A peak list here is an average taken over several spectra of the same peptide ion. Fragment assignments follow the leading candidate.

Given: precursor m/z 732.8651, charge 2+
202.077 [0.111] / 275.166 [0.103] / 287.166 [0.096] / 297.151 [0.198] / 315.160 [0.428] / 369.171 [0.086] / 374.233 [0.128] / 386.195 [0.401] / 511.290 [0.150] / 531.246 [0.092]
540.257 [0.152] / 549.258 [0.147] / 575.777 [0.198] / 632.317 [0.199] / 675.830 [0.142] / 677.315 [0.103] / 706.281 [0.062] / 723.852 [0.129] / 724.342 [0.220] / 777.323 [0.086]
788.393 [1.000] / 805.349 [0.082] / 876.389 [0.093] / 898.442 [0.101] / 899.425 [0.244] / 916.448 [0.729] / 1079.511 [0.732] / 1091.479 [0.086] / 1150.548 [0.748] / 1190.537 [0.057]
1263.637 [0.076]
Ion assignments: [(275.166, "y3 +GAK"), (374.233, "y4 +V"), (511.290, "y5 +H"), (788.393, "y8 +GGY"), (916.448, "y9 +Q"), (1079.511, "y10 +Y"), (540.257, "y10++"), (1150.548, "y11 +A"), (575.777, "y11++"), (1263.637, "y12 +I"), (632.317, "y12++"), (675.830, "y13++ +S"), (202.077, "b2 +NS"), (315.160, "b3 +I"), (386.195, "b4 +A"), (549.258, "b5 +Y"), (677.315, "b6 +Q"), (1091.479, "b10"), (1190.537, "b11 +V"), (899.425, "y9-NH3"), (297.151, "b3-H2O"), (369.171, "b4-NH3"), (531.246, "b5-H2O"), (287.166, "a3"), (723.852, "p-H2O++"), (724.342, "p-NH3++")]
Shortlist:
  NSIAYQGGYHVGAK (0.99)
Modifications: none
Chemical formula: C65H97N19O20
Explained intensity: 94%

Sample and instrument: The sample was prepared from Zea mays. The technique used to fragment the peptides was CID.